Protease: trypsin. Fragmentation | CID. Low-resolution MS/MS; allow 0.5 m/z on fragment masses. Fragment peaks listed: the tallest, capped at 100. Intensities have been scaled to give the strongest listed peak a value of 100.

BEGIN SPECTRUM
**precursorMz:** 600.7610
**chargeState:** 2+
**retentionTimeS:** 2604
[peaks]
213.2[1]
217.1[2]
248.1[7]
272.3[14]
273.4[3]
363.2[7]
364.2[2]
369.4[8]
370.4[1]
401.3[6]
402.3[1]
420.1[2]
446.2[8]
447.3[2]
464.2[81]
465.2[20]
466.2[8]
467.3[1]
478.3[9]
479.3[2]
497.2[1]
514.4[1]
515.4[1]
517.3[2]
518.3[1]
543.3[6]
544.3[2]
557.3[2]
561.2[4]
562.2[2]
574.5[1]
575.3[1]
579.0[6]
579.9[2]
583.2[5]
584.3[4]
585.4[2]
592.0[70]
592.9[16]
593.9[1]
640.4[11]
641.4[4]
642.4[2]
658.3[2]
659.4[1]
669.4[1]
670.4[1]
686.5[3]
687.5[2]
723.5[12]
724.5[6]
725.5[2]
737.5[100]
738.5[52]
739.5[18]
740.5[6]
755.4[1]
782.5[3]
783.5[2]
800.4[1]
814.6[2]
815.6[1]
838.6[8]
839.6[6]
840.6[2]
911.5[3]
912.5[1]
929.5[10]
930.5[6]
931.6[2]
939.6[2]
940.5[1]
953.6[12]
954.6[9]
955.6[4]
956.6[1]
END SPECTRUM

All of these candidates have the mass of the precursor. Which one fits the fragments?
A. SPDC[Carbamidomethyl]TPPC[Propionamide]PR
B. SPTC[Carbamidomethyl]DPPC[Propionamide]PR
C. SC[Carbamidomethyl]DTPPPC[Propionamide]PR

Answer: C

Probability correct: 90%
Fragment matches: 737.5 [y_6] | 464.2 [b_4] | 592.0 [p-H2O²⁺] | 738.5 [y_6 13C] | 465.2 [b_4 13C] | 272.3 [y_2] | 953.6 [y_8] | 640.4 [y_5] | 929.5 [b_8] | 954.6 [y_8 13C] | 446.2 [b_4-H2O or y_3] | 369.4 [y_6²⁺] | 838.6 [y_7] | 363.2 [b_3] | 248.1 [b_2] | 930.5 [b_8 13C] | 561.2 [b_5] | 641.4 [y_5 13C] | 911.5 [b_8-H2O] | 562.2 [b_5 13C] | 364.2 [b_3 13C] | 912.5 [b_8-H2O 13C]